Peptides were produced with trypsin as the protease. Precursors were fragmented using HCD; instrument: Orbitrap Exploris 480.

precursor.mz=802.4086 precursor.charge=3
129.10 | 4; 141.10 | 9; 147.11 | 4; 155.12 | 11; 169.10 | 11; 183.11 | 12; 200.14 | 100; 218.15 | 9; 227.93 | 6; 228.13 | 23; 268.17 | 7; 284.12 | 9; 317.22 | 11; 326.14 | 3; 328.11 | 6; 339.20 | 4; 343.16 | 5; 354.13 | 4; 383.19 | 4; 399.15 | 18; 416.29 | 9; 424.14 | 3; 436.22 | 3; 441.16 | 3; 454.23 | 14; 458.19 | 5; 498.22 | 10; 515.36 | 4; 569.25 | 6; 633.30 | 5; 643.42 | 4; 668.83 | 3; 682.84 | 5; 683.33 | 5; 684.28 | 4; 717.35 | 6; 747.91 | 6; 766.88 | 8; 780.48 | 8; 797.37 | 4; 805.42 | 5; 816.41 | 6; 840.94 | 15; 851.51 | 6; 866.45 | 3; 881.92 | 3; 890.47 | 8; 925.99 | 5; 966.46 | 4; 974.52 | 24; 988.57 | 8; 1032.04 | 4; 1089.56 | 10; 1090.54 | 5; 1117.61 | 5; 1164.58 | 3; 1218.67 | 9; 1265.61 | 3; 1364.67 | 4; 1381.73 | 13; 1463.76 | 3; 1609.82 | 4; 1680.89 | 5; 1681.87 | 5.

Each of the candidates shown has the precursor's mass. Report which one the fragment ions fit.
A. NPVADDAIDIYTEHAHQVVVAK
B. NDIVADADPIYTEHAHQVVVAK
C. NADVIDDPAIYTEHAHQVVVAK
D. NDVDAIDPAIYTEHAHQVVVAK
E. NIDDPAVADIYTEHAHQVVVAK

Answer: E
Matched b and y ions stand at 16 for A, 16 for B, 14 for C, 14 for D and 24 for E.

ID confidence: secure
Explained peaks:
ion	m/z
a2	200.14
y18++	974.52
b2	228.13
DDPA internal	399.15
y15++	840.94
PAVAD internal	454.23
y12	1381.73
y3	317.22
PA internal	169.10
y2	218.15
PA-CO internal	141.10
y11	1218.67
y4	416.29
DPA internal	284.12
y7	780.48
y16++	890.47
y9	988.57
PAV internal	268.17
y8	851.51
y13++	747.91
DDP internal	328.11
y15	1680.89
y17++	925.99
b4	458.19
b3	343.16
y14++	805.42
y10	1117.61
y1-H2O	129.10
y1	147.11
y14	1609.82
y6	643.42
y5	515.36
PAVA internal	339.20
DPAV internal	383.19
y19++	1032.04
b4-NH3	441.16
b3-NH3	326.14